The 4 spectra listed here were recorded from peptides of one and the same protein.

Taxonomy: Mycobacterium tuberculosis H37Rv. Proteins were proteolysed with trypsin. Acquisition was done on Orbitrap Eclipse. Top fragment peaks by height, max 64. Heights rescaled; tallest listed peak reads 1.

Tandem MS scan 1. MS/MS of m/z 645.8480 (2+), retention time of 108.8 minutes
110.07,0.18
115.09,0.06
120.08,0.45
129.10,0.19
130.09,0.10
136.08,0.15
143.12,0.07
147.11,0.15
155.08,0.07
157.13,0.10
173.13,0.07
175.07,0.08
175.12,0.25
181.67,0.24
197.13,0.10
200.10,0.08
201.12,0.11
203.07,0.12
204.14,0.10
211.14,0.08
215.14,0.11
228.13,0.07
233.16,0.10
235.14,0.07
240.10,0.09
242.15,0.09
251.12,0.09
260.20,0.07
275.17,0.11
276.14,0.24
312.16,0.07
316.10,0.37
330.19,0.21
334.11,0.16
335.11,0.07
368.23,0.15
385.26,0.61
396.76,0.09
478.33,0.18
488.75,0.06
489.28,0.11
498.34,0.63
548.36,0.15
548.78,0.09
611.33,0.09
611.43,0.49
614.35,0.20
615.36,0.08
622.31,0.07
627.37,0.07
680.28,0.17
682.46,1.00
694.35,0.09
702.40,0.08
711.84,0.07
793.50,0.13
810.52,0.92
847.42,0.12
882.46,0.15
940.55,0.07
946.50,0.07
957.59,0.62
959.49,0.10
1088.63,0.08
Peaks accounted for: 175.12 y1 | 385.26 y3 | 498.34 y4 | 611.43 y5 | 682.46 y6 | 810.52 y7 | 957.59 y8 | 1088.63 y9 | 203.07 b2 | 334.11 b3 | 680.28 b6 | 368.23 y3-NH3 | 793.50 y7-NH3 | 940.55 y8-NH3 | 316.10 b3-H2O | 175.07 a2 | 200.10 int(QA) | 211.14 int(LP) | 276.14 int(FQ) | 120.08 imm F
Putative peptide: DSMFQAILPLR
Posterior probability: 0.99

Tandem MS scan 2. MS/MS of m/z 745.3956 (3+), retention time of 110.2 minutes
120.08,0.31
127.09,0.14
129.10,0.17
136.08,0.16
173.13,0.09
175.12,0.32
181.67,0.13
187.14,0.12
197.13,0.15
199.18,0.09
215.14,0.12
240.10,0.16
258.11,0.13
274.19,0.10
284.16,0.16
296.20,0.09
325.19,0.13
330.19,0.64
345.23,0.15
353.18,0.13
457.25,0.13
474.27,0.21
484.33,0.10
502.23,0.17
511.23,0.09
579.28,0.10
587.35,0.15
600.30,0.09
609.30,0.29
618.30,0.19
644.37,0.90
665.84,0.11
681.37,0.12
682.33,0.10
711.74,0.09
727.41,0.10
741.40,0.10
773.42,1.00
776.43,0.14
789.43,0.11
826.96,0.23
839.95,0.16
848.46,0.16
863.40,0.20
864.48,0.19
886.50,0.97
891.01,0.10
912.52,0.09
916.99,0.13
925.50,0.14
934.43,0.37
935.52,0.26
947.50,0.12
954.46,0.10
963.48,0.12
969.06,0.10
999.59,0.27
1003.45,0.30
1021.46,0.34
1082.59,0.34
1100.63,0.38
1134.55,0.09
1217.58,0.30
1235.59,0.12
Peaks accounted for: 175.12 y1 | 274.19 y2 | 345.23 y3 | 474.27 y4 | 587.35 y5 | 644.37 y6 | 773.42 y7 | 886.50 y8 | 999.59 y9 | 1100.63 y10 | 934.43 b9 | 1021.46 b10 | 511.23 b10^2+ | 1134.55 b11 | 1235.59 b12 | 618.30 b12^2+ | 1003.45 b10-H2O | 502.23 b10-H2O^2+ | 1217.58 b12-H2O | 609.30 b12-H2O^2+ | 665.84 b13-H2O^2+ | 187.14 int(IT-CO) | 197.13 int(IT-H2O) | 215.14 int(IT) | 136.08 imm Y
Putative peptide: KAQDEYGAASITILEGLEAVR
Posterior probability: 0.99

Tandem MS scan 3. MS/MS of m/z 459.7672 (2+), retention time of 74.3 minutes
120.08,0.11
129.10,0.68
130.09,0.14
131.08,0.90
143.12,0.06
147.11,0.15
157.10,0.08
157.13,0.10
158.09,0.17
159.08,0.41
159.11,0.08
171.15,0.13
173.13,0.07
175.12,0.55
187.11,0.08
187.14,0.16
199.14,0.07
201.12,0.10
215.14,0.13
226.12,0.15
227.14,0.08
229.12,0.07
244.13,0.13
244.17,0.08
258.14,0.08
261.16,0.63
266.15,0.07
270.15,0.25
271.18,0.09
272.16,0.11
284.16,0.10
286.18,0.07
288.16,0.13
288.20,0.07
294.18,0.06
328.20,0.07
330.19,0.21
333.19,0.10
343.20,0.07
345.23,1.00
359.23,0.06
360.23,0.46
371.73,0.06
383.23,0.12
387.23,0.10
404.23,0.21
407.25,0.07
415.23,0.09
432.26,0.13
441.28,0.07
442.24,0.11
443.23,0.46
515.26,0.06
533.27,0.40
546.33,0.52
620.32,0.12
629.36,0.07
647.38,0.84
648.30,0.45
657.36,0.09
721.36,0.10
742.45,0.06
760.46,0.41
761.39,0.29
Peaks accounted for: 147.11 y1 | 261.16 y2 | 360.23 y3 | 546.33 y5 | 647.38 y6 | 760.46 y7 | 159.08 b2 | 272.16 b3 | 129.10 y1-H2O | 130.09 y1-NH3 | 244.13 y2-NH3 | 343.20 y3-NH3 | 441.28 y4-H2O | 629.36 y6-H2O | 742.45 y7-H2O | 371.73 y7-H2O^2+ | 407.25 y8-H2O^2+ | 131.08 a2 | 244.17 a3 | 270.15 int(TSV-H2O) | 286.18 int(ALT) | 288.16 int(TSV) | 387.23 int(TSVV)
Putative peptide: SALTSVVNK
Posterior probability: 0.99
Apparently also in the isolation window: GVLDEATGR (2+, m/z 459.24): 157.10 b2 | 175.12 y1 | 333.19 y3 | 404.23 y4 | 533.27 y5 | 648.30 y6 | 761.39 y7

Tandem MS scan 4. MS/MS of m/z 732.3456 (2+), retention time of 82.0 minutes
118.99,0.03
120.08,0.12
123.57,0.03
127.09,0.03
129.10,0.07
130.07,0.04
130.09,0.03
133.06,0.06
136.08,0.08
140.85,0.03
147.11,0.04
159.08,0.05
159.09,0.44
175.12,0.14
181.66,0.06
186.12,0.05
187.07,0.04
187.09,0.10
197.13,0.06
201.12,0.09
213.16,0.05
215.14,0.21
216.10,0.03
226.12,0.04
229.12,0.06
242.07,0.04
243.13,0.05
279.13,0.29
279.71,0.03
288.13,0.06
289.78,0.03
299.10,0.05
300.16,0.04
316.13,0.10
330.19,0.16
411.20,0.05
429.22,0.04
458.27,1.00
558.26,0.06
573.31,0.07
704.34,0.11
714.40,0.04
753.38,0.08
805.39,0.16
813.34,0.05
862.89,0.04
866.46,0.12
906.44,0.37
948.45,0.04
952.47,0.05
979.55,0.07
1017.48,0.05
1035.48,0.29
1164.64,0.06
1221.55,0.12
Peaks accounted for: 175.12 y1 | 458.27 y4 | 704.34 y6 | 805.39 y7 | 906.44 y8 | 1035.48 y9 | 1221.55 y10 | 243.13 b2 | 429.22 b3 | 558.26 b4 | 1017.48 y9-H2O | 411.20 b3-H2O | 215.14 a2 | 288.13 int(WE-CO) | 316.13 int(WE) | 159.09 imm W
Putative peptide: ELWETTMDPSVR
Posterior probability: 0.99

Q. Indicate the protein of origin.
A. DNA gyrase subunit B (gyrB, P9WG45).

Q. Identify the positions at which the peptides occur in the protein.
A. KAQDEYGAASITILEGLEAVR (7-27), SALTSVVNK (322-330), DSMFQAILPLR (472-482), ELWETTMDPSVR (620-631).

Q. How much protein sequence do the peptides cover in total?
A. They cover 53 of 675 residues (8%).